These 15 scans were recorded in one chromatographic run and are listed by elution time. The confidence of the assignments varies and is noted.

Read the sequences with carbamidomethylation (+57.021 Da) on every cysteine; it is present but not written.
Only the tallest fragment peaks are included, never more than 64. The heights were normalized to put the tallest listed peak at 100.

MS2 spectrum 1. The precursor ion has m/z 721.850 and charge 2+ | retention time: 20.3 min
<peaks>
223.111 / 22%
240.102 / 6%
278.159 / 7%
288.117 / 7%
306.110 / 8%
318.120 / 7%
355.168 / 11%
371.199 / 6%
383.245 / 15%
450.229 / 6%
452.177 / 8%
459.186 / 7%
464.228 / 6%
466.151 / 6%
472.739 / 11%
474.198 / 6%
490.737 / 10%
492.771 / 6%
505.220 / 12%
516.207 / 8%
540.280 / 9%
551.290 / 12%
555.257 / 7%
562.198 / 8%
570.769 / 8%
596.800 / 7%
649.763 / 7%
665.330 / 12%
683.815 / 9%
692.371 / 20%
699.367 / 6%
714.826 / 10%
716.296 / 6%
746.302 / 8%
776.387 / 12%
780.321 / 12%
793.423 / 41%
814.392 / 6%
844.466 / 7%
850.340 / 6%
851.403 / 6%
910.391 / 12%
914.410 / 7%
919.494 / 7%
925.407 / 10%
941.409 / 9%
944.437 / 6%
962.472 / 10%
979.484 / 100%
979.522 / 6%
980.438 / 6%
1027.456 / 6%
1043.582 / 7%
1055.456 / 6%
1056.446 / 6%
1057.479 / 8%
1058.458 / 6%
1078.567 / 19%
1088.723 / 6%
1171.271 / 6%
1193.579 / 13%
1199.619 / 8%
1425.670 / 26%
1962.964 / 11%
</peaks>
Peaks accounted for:
| m/z | ion |
|---|---|
| 692.371 | y5 |
| 793.423 | y6 +T |
| 979.484 | y8 +GE |
| 596.800 | y10 2+ +NV |
| 383.245 | y3-NH3 |
| 776.387 | y6-NH3 |
| 223.111 | a2 |
| 288.117 | int GET |
Best hit: SYNVGETYERPK
Probability: 90%
Modified residues: none
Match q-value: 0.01

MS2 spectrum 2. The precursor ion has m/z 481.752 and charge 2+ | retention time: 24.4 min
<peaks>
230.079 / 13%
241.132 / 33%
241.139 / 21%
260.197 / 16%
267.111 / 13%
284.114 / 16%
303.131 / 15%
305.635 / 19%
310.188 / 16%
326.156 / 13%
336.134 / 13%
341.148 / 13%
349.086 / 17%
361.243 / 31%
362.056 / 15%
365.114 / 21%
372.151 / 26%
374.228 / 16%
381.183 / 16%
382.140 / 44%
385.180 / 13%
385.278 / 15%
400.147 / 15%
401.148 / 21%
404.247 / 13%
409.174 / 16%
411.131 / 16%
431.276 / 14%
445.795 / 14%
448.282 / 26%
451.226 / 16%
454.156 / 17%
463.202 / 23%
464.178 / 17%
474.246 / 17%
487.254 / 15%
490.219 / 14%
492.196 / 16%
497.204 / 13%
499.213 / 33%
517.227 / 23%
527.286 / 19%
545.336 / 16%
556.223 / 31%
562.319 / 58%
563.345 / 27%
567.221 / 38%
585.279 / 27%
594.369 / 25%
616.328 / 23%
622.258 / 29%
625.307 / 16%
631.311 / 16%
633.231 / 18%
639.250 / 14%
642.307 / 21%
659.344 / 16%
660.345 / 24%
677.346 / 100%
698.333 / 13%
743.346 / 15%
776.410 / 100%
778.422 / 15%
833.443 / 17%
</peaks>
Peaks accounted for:
| m/z | ion |
|---|---|
| 260.197 | y2 +LK |
| 361.243 | y3 +T |
| 448.282 | y4 +S |
| 562.319 | y5 +N |
| 677.346 | y6 +D |
| 776.410 | y7 +V |
| 659.344 | y6-H2O |
| 303.131 | int NST |
Best hit: WVDNSTLK
Probability: 99%
Modified residues: none
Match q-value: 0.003

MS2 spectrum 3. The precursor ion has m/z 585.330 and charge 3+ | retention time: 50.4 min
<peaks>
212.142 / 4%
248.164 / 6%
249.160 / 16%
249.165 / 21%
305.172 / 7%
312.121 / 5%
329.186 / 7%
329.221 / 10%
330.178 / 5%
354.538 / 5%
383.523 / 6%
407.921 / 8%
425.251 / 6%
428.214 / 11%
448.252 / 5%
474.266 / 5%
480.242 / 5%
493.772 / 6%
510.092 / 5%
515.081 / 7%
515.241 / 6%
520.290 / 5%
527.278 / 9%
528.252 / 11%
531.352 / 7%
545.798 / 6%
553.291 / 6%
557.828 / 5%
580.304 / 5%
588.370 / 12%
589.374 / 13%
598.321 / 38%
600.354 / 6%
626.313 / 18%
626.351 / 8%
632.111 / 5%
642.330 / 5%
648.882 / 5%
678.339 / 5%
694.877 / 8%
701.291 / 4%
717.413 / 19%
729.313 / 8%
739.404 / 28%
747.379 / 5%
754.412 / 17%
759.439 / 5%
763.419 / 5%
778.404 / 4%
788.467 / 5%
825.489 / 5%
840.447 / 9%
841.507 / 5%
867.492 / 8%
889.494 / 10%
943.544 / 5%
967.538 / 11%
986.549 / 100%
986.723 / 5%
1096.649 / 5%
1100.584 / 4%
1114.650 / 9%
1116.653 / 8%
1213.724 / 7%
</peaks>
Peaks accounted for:
| m/z | ion |
|---|---|
| 248.164 | y2 +TK |
| 531.352 | y5 +GLI |
| 588.370 | y6 +G |
| 717.413 | y7 +E |
| 889.494 | y9 +TA |
| 986.549 | y10 +P |
| 493.772 | y10 2+ |
| 1114.650 | y11 +K |
| 557.828 | y11 2+ |
| 1213.724 | y12 +V |
| 739.404 | y14 2+ +YT |
| 1096.649 | y11-H2O |
| 648.882 | y13-H2O 2+ |
| 249.160 | a2 |
Best hit: YIYTVKPTAEGGLITK
Probability: 99%
Modified residues: none
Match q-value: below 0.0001

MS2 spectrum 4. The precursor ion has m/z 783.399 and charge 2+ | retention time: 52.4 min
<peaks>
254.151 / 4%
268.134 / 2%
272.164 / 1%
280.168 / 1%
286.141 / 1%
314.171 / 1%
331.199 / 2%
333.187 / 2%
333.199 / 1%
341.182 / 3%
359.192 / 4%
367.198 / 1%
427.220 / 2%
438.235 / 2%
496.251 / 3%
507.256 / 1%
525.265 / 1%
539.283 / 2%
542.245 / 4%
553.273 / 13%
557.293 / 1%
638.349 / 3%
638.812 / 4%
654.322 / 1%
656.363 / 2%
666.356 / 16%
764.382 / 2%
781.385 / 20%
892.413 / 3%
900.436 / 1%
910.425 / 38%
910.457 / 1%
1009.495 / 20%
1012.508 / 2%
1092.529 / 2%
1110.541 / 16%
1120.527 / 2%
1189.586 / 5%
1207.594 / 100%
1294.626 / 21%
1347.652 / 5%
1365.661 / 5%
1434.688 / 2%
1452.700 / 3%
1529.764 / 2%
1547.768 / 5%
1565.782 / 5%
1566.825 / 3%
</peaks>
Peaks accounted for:
| m/z | ion |
|---|---|
| 333.187 | y3 +ASR |
| 496.251 | y4 +Y |
| 553.273 | y5 +G |
| 666.356 | y6 +L |
| 781.385 | y7 +D |
| 910.425 | y8 +E |
| 1009.495 | y9 +V |
| 1110.541 | y10 +T |
| 1207.594 | y11 +P |
| 1294.626 | y12 +S |
| 1365.661 | y13 +A |
| 1452.700 | y14 +S |
| 272.164 | b3 +LSA |
| 359.192 | b4 +S |
| 557.293 | b6 +PT |
| 656.363 | b7 +V |
| 900.436 | b9 +ED |
| 892.413 | y8-H2O |
| 1092.529 | y10-H2O |
| 1189.586 | y11-H2O |
| 638.812 | y12-H2O 2+ |
| 1347.652 | y13-H2O |
| 1434.688 | y14-H2O |
| 254.151 | b3-H2O |
| 341.182 | b4-H2O |
| 438.235 | b5-H2O |
| 539.283 | b6-H2O |
| 638.349 | b7-H2O |
| 331.199 | a4 |
| 1565.782 | prec |
| 286.141 | int SPT |
| 427.220 | int PTVE |
| 542.245 | int PTVED |
Best hit: LSASPTVEDLGYASR
Probability: 99%
Modified residues: none
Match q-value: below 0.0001

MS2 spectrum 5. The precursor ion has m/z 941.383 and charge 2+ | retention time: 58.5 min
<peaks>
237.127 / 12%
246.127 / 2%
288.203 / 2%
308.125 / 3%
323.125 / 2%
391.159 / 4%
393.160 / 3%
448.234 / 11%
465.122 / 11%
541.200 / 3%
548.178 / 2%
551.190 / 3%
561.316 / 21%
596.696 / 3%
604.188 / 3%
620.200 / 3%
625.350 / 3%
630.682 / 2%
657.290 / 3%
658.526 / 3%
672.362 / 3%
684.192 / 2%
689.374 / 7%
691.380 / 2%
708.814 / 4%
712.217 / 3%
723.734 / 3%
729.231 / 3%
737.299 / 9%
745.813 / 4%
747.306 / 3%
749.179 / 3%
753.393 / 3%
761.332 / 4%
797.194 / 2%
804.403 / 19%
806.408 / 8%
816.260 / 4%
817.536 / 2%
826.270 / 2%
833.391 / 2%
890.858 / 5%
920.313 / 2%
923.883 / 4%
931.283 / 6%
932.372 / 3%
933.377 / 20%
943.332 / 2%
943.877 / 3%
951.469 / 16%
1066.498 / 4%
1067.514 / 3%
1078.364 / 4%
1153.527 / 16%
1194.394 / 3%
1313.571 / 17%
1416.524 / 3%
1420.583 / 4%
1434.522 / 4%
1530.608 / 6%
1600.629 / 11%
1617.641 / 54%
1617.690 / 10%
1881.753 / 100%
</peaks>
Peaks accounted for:
| m/z | ion |
|---|---|
| 288.203 | y2 +LR |
| 448.234 | y3 +C |
| 561.316 | y4 +L |
| 689.374 | y5 +Q |
| 804.403 | y6 +D |
| 951.469 | y7 +F |
| 1066.498 | y8 +D |
| 1153.527 | y9 +S |
| 1313.571 | y10 +C |
| 657.290 | y10 2+ |
| 737.299 | y11 2+ +C |
| 1530.608 | y12 +G |
| 1617.641 | y13 +S |
| 890.858 | y14 2+ +Y |
| 729.231 | b6 |
| 816.260 | b7 +S |
| 931.283 | b8 +D |
| 1078.364 | b9 +F |
| 1434.522 | b12 +DQL |
| 1600.629 | y13-NH3 |
| 391.159 | b4-H2O |
| 551.190 | b5-H2O |
| 1416.524 | b12-H2O |
| 237.127 | a2 |
| 932.372 | prec-H2O 2+ |
| 1881.753 | prec |
| 308.125 | int YSG |
| 465.122 | int SGCC |
Best hit: TYSGCCSDFDQLCLR
Probability: 99%
Modified residues: only the fixed ones
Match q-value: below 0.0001

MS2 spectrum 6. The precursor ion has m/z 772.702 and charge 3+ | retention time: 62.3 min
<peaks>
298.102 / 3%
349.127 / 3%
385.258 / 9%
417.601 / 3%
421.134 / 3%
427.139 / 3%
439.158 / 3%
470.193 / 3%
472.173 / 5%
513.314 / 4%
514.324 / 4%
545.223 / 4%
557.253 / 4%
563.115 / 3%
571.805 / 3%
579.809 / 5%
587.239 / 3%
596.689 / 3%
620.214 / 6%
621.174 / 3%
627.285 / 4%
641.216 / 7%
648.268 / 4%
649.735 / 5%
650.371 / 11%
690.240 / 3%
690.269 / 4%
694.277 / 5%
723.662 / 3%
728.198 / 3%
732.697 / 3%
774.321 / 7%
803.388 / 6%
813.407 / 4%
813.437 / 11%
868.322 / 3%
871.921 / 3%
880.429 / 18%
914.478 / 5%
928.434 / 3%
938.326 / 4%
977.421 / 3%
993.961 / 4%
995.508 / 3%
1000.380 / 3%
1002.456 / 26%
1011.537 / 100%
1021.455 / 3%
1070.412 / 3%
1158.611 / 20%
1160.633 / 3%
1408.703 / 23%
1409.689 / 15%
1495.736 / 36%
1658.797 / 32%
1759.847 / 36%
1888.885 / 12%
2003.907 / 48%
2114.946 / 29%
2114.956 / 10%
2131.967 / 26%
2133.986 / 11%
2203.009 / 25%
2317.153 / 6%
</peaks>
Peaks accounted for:
| m/z | ion |
|---|---|
| 385.258 | y3 +PLR |
| 513.314 | y4 +Q |
| 650.371 | y5 +H |
| 813.437 | y6 +Y |
| 914.478 | y7 +T |
| 1011.537 | y8 +P |
| 1158.611 | y9 +F |
| 579.809 | y9 2+ |
| 1408.703 | y11 +SY |
| 1495.736 | y12 +S |
| 1658.797 | y13 +Y |
| 1759.847 | y14 +T |
| 880.429 | y14 2+ |
| 1888.885 | y15 +E |
| 2003.907 | y16 +D |
| 1002.456 | y16 2+ |
| 2131.967 | y17 +Q |
| 2203.009 | y18 +A |
| 557.253 | b5 |
| 871.921 | y14-NH3 2+ |
| 993.961 | y16-NH3 2+ |
| 2114.946 | y17-NH3 |
| 977.421 | b9-H2O |
| 627.285 | int PTYHQ |
Best hit: IAQDETYSSYFPTYHQPLR
Probability: 99%
Modified residues: none
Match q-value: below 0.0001

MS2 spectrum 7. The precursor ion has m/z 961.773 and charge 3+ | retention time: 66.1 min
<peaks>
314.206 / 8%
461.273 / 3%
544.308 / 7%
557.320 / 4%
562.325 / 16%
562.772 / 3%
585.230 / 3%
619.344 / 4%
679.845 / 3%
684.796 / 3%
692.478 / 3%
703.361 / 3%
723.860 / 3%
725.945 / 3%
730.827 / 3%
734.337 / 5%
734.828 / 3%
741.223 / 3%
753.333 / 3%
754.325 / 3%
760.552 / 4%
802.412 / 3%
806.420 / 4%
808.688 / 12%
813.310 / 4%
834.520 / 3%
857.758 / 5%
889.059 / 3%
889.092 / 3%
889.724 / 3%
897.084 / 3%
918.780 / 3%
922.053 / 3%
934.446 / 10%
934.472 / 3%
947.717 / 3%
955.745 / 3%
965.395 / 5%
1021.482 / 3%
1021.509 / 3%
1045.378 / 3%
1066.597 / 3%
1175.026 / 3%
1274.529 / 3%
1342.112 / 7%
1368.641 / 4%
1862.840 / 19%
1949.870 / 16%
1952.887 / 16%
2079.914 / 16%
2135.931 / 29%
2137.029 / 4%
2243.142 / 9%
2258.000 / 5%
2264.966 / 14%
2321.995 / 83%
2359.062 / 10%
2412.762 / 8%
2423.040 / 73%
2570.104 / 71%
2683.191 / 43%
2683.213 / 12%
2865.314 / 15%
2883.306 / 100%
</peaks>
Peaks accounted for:
| m/z | ion |
|---|---|
| 1862.840 | y15 |
| 1949.870 | y16 +S |
| 2135.931 | y18 +GE |
| 2264.966 | y19 +E |
| 2321.995 | y20 +G |
| 2423.040 | y21 +T |
| 2570.104 | y22 +F |
| 2683.191 | y23 +L |
| 1342.112 | y23 2+ |
| 314.206 | b3 +SLL |
| 461.273 | b4 +F |
| 562.325 | b5 +T |
| 619.344 | b6 +G |
| 934.446 | b9 +EGE |
| 1021.482 | b10 +S |
| 2258.000 | y20-CH4SO |
| 544.308 | b5-H2O |
| 2883.306 | prec |
Best hit: SLLFTGEGESPCCM(ox)ADNYRPPQPLK
Probability: 90%
Modified residues: oxidation on M14
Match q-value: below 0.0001

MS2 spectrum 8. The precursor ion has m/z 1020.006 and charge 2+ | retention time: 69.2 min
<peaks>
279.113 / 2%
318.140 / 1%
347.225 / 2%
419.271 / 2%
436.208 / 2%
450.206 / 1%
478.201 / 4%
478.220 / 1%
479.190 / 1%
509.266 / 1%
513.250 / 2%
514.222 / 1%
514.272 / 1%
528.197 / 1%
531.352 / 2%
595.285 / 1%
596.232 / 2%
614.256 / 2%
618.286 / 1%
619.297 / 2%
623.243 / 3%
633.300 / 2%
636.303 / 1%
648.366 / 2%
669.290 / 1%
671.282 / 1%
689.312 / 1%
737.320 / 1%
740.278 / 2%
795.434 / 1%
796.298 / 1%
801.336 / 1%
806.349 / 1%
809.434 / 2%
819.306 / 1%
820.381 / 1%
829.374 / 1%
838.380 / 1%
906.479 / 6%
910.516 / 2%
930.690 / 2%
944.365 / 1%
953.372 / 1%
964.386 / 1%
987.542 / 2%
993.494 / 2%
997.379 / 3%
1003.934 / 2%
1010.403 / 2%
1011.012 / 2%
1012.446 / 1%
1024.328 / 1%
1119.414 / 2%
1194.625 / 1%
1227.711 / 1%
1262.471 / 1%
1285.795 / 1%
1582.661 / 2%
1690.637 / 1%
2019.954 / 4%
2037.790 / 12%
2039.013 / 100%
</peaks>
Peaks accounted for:
| m/z | ion |
|---|---|
| 436.208 | y4 |
| 648.366 | y6 +LV |
| 795.434 | y7 +F |
| 618.286 | b5 |
| 809.434 | y15-H2O 2+ |
| 1011.012 | prec-H2O 2+ |
| 2039.013 | prec |
Best hit: KDCTINNADVIFLVDSSK
Probability: 60%

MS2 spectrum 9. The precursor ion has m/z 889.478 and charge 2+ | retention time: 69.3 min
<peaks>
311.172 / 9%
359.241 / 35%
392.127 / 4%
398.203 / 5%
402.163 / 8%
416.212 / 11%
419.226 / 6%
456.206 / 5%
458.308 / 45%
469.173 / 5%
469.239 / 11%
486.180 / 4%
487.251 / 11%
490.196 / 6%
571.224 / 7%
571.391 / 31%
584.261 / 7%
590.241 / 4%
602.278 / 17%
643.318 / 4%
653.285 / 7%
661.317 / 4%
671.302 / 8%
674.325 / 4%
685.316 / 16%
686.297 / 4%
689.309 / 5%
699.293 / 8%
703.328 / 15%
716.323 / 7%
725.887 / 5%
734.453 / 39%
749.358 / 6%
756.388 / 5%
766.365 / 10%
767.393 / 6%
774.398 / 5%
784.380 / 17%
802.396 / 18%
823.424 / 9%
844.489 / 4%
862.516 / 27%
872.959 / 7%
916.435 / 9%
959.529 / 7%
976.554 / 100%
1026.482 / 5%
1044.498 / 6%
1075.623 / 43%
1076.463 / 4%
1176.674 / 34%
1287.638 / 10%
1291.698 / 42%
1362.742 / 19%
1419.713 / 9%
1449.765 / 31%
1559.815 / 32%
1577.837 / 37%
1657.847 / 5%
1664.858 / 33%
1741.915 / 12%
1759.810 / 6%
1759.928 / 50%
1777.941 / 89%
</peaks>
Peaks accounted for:
| m/z | ion |
|---|---|
| 359.241 | y3 +ALR |
| 458.308 | y4 +V |
| 571.391 | y5 +I |
| 734.453 | y6 +Y |
| 862.516 | y7 +Q |
| 976.554 | y8 +N |
| 1075.623 | y9 +V |
| 1176.674 | y10 +T |
| 1291.698 | y11 +D |
| 1362.742 | y12 +A |
| 1449.765 | y13 +S |
| 1577.837 | y14 +Q |
| 1664.858 | y15 +S |
| 416.212 | b4 |
| 487.251 | b5 +A |
| 602.278 | b6 +D |
| 703.328 | b7 +T |
| 802.396 | b8 +V |
| 916.435 | b9 +N |
| 1044.498 | b10 +Q |
| 1419.713 | b13 +YIV |
| 959.529 | y8-NH3 |
| 1559.815 | y14-H2O |
| 311.172 | b3-H2O |
| 398.203 | b4-H2O |
| 469.239 | b5-H2O |
| 584.261 | b6-H2O |
| 685.316 | b7-H2O |
| 686.297 | b7-NH3 |
| 784.380 | b8-H2O |
| 1026.482 | b10-H2O |
| 774.398 | a8 |
| 1777.941 | prec |
| 402.163 | int QSAD |
Best hit: ISQSADTVNQYIVALR
Probability: 99%
Modified residues: none
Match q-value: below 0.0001

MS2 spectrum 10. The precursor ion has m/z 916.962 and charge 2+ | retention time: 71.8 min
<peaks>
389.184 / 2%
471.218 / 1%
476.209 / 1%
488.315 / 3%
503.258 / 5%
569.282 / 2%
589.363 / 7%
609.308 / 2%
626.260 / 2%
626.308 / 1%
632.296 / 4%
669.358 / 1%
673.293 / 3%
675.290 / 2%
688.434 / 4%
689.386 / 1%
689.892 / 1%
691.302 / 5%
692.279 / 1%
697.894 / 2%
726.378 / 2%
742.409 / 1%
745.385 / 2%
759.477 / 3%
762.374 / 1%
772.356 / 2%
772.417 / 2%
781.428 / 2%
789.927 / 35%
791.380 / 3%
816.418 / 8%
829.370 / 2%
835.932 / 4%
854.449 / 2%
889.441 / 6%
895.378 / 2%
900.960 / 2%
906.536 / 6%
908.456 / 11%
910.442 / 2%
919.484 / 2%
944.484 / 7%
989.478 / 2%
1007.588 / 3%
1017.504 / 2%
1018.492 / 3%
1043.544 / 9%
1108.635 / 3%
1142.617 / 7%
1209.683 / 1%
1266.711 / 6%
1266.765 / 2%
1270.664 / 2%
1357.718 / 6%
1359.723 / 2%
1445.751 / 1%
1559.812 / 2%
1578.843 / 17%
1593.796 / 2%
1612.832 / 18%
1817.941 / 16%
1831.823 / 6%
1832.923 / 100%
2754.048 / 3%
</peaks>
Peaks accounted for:
| m/z | ion |
|---|---|
| 503.258 | y4 |
| 632.296 | y5 +E |
| 745.385 | y6 +L |
| 816.418 | y7 +A |
| 944.484 | y8 +Q |
| 1043.544 | y9 +V |
| 1142.617 | y10 +V |
| 1270.664 | y11 +Q |
| 1357.718 | y12 +S |
| 1612.832 | y15 +PAS |
| 389.184 | b4 |
| 476.209 | b5 +S |
| 691.302 | b7 +SQ |
| 889.441 | b9 +VV |
| 1017.504 | b10 +Q |
| 673.293 | b7-H2O |
| 772.356 | b8-H2O |
| 908.456 | prec-NH3 2+ |
| 1832.923 | prec |
| 471.218 | int PASSQ |
Best hit: YGPASSQVVQALENVDR
Probability: 99%
Modified residues: none
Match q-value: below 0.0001

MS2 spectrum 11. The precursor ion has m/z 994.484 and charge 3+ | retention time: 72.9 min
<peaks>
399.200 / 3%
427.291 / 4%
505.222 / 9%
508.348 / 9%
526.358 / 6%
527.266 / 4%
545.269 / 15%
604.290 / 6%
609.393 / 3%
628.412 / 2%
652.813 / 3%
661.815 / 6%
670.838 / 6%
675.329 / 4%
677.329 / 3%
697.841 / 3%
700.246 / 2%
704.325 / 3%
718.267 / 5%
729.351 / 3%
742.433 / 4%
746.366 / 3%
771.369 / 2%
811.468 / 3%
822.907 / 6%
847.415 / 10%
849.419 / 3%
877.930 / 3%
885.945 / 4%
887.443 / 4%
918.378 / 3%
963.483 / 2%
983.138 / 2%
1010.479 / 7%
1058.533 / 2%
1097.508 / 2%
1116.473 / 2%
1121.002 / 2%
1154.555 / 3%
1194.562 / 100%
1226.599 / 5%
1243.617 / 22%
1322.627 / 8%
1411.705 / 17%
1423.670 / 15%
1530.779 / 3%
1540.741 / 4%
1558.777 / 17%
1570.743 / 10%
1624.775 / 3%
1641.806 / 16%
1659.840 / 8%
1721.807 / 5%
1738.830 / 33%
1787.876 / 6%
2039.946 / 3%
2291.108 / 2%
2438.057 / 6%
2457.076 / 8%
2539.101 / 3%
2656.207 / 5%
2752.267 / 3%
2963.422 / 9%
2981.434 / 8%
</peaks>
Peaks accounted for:
| m/z | ion |
|---|---|
| 505.222 | y4 |
| 604.290 | y5 +V |
| 675.329 | y6 +A |
| 746.366 | y7 +A |
| 847.415 | y8 +T |
| 1010.479 | y9 +Y |
| 1097.508 | y10 +S |
| 1194.562 | y11 +P |
| 1322.627 | y12 +Q |
| 661.815 | y12 2+ |
| 1423.670 | y13 +T |
| 1570.743 | y14 +F |
| 1738.830 | y16 +PA |
| 2656.207 | y25 |
| 427.291 | b4 |
| 526.358 | b5 +V |
| 742.433 | b7 +TD |
| 1058.533 | b10 +SND |
| 1243.617 | b12 +NA |
| 1411.705 | b14 +PA |
| 1558.777 | b15 +F |
| 1659.840 | b16 +T |
| 1787.876 | b17 +Q |
| 729.351 | y7-NH3 |
| 652.813 | y12-H2O 2+ |
| 1721.807 | y16-NH3 |
| 2438.057 | y23-H2O |
| 2752.267 | y26-NH3 |
| 508.348 | b5-H2O |
| 609.393 | b6-H2O |
| 1154.555 | b11-H2O |
| 1226.599 | b12-NH3 |
| 1530.779 | a15 |
| 2981.434 | prec |
| 545.269 | int PAFTQ |
Best hit: VILTVTDSNDNAPAFTQPSYTAAVDENK
Probability: 99%
Modified residues: none
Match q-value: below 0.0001

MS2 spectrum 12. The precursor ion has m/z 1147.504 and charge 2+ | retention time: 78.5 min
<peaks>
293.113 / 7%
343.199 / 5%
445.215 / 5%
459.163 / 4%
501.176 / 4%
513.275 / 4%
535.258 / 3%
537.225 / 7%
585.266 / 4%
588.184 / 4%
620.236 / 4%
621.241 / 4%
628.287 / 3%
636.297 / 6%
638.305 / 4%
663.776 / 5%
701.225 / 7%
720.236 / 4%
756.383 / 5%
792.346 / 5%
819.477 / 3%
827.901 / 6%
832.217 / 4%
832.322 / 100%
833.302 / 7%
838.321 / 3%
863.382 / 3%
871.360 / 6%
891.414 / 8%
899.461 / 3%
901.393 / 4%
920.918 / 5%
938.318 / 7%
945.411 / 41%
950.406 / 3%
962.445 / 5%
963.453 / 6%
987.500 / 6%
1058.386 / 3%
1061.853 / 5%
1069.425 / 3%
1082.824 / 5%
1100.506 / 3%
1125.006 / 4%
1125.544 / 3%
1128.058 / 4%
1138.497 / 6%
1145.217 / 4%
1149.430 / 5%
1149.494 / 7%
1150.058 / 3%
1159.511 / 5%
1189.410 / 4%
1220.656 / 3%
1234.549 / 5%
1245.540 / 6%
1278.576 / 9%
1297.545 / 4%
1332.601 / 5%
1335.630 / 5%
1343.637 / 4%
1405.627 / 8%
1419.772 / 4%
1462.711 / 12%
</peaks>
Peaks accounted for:
| m/z | ion |
|---|---|
| 620.236 | y5 |
| 832.322 | y7 +PD |
| 945.411 | y8 +L |
| 1245.540 | y11 +QTA |
| 1332.601 | y12 +S |
| 293.113 | b2 +YE |
| 792.346 | b6 |
| 891.414 | b7 +V |
| 962.445 | b8 +A |
| 1278.576 | b11 +SQT |
| 1462.711 | b13 +AL |
| 1159.511 | b10-H2O |
| 1138.497 | prec-H2O 2+ |
| 701.225 | int PDEEDD |
Best hit: YEEELQVASQTALPDEEDDL
Probability: 90%
Modified residues: none
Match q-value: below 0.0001

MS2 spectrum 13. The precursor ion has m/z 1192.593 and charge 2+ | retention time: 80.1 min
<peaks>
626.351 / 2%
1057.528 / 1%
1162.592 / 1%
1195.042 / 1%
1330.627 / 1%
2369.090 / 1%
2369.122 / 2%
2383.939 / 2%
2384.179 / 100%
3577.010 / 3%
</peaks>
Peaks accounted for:
| m/z | ion |
|---|---|
| 626.351 | b6 |
| 2384.179 | prec |
Best hit: LPSLTNPYAVAM(ox)TSYALANENK
Probability: 60%

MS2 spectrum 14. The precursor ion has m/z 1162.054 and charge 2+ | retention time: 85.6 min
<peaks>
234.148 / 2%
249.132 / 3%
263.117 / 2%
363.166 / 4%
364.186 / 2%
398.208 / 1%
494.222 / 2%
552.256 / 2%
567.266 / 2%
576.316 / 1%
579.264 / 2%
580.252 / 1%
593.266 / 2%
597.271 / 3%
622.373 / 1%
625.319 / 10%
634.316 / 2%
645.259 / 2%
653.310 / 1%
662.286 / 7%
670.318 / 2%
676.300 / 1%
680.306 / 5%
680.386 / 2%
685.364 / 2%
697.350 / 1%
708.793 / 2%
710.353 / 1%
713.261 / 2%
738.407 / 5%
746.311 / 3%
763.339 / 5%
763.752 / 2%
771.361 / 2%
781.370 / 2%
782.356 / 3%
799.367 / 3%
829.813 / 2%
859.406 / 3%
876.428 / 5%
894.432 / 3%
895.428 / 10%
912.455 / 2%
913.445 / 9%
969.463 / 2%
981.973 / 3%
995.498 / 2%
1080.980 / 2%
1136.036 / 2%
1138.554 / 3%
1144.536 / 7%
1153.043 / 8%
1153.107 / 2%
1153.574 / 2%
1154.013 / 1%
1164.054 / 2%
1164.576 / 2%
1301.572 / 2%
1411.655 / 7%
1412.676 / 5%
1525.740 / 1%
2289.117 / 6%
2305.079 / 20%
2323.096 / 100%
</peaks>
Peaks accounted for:
| m/z | ion |
|---|---|
| 234.148 | y2 +SK |
| 625.319 | y5 +LDY |
| 738.407 | y6 +L |
| 1138.554 | y10 |
| 1411.655 | y13 +GTD |
| 363.166 | b3 +FNT |
| 597.271 | b5 +FS |
| 799.367 | b7 +TT |
| 912.455 | b8 +L |
| 969.463 | b9 +G |
| 494.222 | y4-H2O |
| 579.264 | b5-H2O |
| 580.252 | b5-NH3 |
| 680.306 | b6-H2O |
| 894.432 | b8-H2O |
| 895.428 | b8-NH3 |
| 1153.043 | prec-H2O 2+ |
| 2323.096 | prec |
Best hit: FNTFSTTLGTDDGDILLDYSK
Probability: 90%
Modified residues: none
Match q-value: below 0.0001

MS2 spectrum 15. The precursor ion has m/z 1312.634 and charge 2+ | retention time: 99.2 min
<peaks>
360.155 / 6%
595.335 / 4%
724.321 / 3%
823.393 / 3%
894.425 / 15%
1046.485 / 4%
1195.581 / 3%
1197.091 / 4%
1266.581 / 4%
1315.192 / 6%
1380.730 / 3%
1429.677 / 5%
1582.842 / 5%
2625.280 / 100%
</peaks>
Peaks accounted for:
| m/z | ion |
|---|---|
| 724.321 | y6 |
| 823.393 | y7 +V |
| 894.425 | y8 +A |
| 1195.581 | y11 +STI |
| 1429.677 | b13 |
Best hit: ISQDPDFLEEALASTIAVDDFTAR
Probability: 60%

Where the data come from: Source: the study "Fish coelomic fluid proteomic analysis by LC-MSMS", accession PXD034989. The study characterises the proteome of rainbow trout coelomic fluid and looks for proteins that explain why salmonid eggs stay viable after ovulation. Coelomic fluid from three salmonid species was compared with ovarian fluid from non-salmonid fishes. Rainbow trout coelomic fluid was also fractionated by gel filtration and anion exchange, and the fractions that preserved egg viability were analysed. The protein sample was treated with trypsin for digestion. Run on timsTOF Pro.